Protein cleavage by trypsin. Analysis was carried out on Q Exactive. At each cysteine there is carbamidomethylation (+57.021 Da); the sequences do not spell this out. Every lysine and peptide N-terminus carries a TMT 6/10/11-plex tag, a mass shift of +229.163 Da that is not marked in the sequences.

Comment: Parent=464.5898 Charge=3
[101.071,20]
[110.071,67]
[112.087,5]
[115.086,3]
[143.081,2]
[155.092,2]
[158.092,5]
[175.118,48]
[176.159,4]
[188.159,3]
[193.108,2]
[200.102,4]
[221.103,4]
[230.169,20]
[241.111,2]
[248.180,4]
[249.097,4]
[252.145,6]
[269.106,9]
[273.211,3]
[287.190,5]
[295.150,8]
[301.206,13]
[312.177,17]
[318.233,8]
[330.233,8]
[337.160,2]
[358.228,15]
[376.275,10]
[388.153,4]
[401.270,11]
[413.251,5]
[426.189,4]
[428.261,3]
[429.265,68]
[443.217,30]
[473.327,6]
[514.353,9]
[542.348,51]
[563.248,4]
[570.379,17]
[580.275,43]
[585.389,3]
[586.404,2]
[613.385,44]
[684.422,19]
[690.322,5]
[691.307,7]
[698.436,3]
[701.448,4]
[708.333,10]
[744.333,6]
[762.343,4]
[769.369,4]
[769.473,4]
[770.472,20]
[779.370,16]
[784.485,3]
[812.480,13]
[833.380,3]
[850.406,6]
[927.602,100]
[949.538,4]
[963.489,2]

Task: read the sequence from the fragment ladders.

The precursor m/z of 464.5898 at charge 3+ translates to a neutral mass of 1390.748 Da.

Reading from the C-terminal end, the y series starts at water plus a proton (19.018):
y1 175.118: +156.100 = R
y2 312.177: +137.059 = H
y3 443.217: +131.040 = M
y4 580.275: +137.058 = H
y5 708.333: +128.058 = Q
y6 779.370: +71.037 = A
y7 850.406: +71.036 = A
y8 963.489: +113.083 = L/I
From the last y ion to the whole peptide (MH+): 428.27 = possibly A + Q, after taking off the terminal +229.16

b series, N-terminal residue first, counted from a proton (1.007):
b1 301.206: +300.199 = A with the terminal +229.16
b2 429.265: +128.059 = Q
b3 542.348: +113.083 = L/I
b4 613.385: +71.037 = A
b5 684.422: +71.037 = A
b6 812.480: +128.058 = Q
b7 949.538: +137.058 = H
Last b -> MH+ - H2O (whole peptide): 424.21 = residues not identified by this step

Record: peptide AQLAAQHMHR, matched; mass 1390.745 Da, calculated. Note that the steps do not separate L from I.

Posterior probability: 99%
Ion assignments: 175.118 y1; 312.177 y2; 443.217 y3; 580.275 y4; 708.333 y5; 779.370 y6; 850.406 y7; 963.489 y8; 301.206 b1; 429.265 b2; 542.348 b3; 613.385 b4; 684.422 b5; 812.480 b6; 949.538 b7; 158.092 y1-17; 295.150 y2-17; 426.189 y3-17; 563.248 y4-17; 691.307 y5-17; 762.343 y6-17; 833.380 y7-17; 273.211 a1; 401.270 a2; 514.353 a3; 585.389 a4; 784.485 a6; 115.086 int(AA-28); 143.081 int(AA); 200.102 int(AQ); 241.111 int(HM-28); 269.106 int(HM); 337.160 int(AQH); 101.071 imm Q; 110.071 imm H; 112.087 imm R-17; 230.169 tag ion